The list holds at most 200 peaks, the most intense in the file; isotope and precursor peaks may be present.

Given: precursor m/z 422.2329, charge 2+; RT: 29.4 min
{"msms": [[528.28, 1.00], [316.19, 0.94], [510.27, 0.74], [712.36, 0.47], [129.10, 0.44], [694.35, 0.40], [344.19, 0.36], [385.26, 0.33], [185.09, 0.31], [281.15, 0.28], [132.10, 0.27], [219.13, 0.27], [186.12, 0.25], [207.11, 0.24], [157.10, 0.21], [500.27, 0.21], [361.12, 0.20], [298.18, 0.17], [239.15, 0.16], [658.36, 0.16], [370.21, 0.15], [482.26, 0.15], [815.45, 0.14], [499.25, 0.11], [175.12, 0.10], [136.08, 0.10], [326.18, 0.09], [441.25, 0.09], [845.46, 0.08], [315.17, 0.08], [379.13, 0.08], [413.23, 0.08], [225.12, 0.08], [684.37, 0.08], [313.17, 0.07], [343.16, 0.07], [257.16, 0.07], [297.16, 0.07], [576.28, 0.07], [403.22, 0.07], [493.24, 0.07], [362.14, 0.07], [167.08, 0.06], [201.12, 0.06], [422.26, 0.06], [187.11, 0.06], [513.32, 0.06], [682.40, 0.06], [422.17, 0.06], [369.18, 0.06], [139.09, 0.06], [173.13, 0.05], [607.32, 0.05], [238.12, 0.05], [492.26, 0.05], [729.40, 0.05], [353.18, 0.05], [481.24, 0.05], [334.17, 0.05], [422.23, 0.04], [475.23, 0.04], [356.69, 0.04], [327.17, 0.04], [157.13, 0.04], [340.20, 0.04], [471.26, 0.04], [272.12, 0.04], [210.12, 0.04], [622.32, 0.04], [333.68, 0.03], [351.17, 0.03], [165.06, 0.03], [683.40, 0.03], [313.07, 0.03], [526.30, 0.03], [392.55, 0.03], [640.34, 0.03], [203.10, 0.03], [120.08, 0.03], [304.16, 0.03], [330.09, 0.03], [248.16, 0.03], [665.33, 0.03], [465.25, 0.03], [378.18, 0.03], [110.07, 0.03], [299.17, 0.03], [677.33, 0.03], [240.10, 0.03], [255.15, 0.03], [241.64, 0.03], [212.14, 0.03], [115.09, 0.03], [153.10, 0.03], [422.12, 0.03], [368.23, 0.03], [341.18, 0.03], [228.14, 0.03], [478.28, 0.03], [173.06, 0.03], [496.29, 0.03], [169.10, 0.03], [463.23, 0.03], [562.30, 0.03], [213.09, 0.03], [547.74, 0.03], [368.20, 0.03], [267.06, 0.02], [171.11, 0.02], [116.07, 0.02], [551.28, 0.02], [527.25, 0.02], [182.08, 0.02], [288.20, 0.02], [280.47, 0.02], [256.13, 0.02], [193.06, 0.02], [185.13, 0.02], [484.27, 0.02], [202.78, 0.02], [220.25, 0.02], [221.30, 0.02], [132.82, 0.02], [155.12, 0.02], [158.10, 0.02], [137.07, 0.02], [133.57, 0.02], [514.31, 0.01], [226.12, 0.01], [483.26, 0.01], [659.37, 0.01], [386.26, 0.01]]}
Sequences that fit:
* GKASPSPSL: 99%
Modified residues: none
Chemical formula: C36H62N10O13
Matched intensity: 57%
Bond coverage: 7 of 8
From protein: SH2 domain-containing protein 3C (SH2D3C, Q8N5H7)
Organism: Homo sapiens
Neutral mass: 842.451 Da
Fragment matches: 132.10 [y1+]; 219.13 [y2+]; 316.19 [y3+]; 403.22 [y4+]; 500.27 [y5+]; 186.12 [b2+]; 257.16 [b3+]; 344.19 [b4+]; 441.25 [b5+]; 528.28 [b6+]; 313.17 [b7++]; 712.36 [b8+]; 356.69 [b8++]; 201.12 [y2-H2O+]; 298.18 [y3-H2O+]; 482.26 [y5-H2O+]; 169.10 [b2-NH3+]; 239.15 [b3-H2O+]; 326.18 [b4-H2O+]; 327.17 [b4-NH3+]; 510.27 [b6-H2O+]; 256.13 [b6-NH3++]; 607.32 [b7-H2O+]; 304.16 [b7-H2O++]; 694.35 [b8-H2O+]; 684.37 [a8+]; 413.23 [parent-H2O++]; 157.10 [internal SP-CO]; 167.08 [internal SP-H2O]; 185.09 [internal SP]; 272.12 [internal SPS]; 343.16 [internal ASPS]; 369.18 [internal SPSP]; 158.10 [internal SP-CO isotope]

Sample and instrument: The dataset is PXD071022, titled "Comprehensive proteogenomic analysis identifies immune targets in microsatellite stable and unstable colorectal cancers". The sample under study is from Homo sapiens. Recorded for this sample: material: primary tumor tissue (colon); clinical group: colorectal adenocarcinoma; extract: HLA class I peptides (W6/32 immunoprecipitation). Was there a digestion step? No, the peptides were measured without protease treatment. Mass spectrometer: Orbitrap Ascend.